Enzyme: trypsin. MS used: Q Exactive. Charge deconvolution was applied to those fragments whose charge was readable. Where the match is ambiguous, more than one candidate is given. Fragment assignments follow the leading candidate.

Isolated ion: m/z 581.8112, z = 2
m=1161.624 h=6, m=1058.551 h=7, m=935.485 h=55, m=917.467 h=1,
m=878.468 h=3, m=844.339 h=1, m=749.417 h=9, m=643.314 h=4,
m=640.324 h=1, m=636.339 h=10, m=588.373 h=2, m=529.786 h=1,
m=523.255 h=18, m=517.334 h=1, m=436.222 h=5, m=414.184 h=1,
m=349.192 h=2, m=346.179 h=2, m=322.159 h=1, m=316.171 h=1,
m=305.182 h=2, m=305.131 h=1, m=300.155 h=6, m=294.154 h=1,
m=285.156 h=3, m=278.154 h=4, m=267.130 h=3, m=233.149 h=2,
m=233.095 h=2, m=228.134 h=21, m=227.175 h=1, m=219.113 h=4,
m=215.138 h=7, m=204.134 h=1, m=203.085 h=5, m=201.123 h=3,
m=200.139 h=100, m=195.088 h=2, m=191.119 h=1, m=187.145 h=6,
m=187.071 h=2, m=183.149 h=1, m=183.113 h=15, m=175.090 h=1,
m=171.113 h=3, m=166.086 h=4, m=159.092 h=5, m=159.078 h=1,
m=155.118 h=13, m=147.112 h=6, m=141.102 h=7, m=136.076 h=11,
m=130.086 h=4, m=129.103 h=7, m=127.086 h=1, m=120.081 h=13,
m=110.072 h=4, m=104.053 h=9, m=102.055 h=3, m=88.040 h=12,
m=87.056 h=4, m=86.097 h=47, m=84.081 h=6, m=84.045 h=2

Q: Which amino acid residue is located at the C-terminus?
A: Lysine, symbol K.

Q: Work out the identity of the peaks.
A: imm E-18 at 84.045; imm K-17 at 84.081; imm L/I at 86.097; a1 at 87.056; imm E at 102.055; imm M at 104.053; y1-18 at 129.103; y1-17 at 130.086; y1 at 147.112; int(SA) at 159.078; int(IG) at 171.113; int(AM-28) at 175.090; int(IS-18) at 183.113; int(GE) at 187.071; a2 at 200.139; int(IS) at 201.123; int(AM) at 203.085; int(LI) at 227.175; b2 at 228.134; y2 at 278.154; b3 at 285.156; int(IGE) at 300.155; y3 at 349.192; y4 at 436.222; y5 at 523.255; y6 at 636.339; y7 at 749.417; y8 at 878.468; y9-18 at 917.467; y9 at 935.485

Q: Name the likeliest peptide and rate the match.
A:
1. NIGELISSAMK	0.99

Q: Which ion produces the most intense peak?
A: At m/z 200.139: a2, corresponding to the first 2 residues (NI), charge 1+, minus CO.

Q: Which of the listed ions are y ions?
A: y1, y2, y3, y4, y5, y6, y7, y8 and y9.

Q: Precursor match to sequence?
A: Calculated m/z 581.8105 implies an error of +1.3 ppm.